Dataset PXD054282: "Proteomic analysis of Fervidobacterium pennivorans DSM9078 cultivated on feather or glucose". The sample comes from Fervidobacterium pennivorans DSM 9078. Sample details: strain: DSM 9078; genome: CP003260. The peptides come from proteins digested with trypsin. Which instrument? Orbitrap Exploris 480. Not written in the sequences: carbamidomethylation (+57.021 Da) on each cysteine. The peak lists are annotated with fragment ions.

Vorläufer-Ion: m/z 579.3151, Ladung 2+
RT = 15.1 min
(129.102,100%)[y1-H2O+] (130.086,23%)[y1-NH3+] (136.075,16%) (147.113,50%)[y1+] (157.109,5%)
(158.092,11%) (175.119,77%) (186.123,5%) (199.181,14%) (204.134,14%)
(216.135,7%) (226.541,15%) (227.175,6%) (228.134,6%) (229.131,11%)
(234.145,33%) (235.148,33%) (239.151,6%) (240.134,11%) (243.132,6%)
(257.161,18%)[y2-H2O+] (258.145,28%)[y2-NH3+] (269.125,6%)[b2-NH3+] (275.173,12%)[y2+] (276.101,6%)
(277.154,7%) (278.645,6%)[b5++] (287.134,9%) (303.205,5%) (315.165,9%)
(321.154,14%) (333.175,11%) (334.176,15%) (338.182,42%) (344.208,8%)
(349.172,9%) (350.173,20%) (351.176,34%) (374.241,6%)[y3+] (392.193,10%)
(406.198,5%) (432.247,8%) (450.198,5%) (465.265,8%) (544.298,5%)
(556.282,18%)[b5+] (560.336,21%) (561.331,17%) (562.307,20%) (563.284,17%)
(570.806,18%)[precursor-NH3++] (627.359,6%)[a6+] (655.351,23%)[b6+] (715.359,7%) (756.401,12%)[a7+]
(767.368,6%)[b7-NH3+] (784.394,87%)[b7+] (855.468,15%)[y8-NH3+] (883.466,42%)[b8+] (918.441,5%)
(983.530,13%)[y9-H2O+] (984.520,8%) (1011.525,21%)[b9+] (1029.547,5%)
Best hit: REQAAVEVQK (98%)
Theoretical neutral mass: 1156.6200 Da; Explained intensity: 46%; Backbone bonds with an ion: 5 of 9; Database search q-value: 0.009; Protein match: Iron-only hydrogenase system regulator (Ferpe_0286, H9UA84); Residues: 18-27; Taxon: Fervidobacterium pennivorans; Stretches of unproven order: R1-A5